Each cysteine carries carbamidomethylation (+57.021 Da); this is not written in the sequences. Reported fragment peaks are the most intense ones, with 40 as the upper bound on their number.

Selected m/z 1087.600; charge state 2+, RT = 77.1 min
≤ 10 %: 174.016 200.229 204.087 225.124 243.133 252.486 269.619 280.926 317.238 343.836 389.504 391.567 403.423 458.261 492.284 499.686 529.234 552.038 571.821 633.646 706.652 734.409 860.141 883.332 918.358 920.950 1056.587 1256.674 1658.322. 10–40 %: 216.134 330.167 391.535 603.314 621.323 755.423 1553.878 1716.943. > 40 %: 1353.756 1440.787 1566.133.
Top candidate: [Acetyl]-SLSKYISPSLTSLPLCLPR (prob. 0.90)
Chemical formula: C98H164N24O29S
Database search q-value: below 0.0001
Protein match: Glutathione S-transferase 3, mitochondrial (A0A5K4FCX1)
Species: Schistosoma mansoni
Observed mass: 2173.185 Da
Annotation:
y6: 755.423
y9 +TSL: 1056.587
y12 +PSL: 1353.756
y13 +S: 1440.787
y14 +I: 1553.878
y15 +Y: 1716.943
b2 +[Acetyl]-SL: 243.133
b3 +S: 330.167
b4 +K: 458.261
b5 +Y: 621.323
b6 +I: 734.409
b2-H2O: 225.124
b5-H2O: 603.314
SK internal: 216.134
LSKY internal: 492.284

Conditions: The sample derives from Schistosoma mansoni. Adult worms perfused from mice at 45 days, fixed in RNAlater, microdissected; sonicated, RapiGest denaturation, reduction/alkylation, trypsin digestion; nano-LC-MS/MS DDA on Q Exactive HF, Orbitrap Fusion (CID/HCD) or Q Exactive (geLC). Sample details: material: esophageal fragment; time: adult, 45 days after mouse infection. Protease for the digest: trypsin.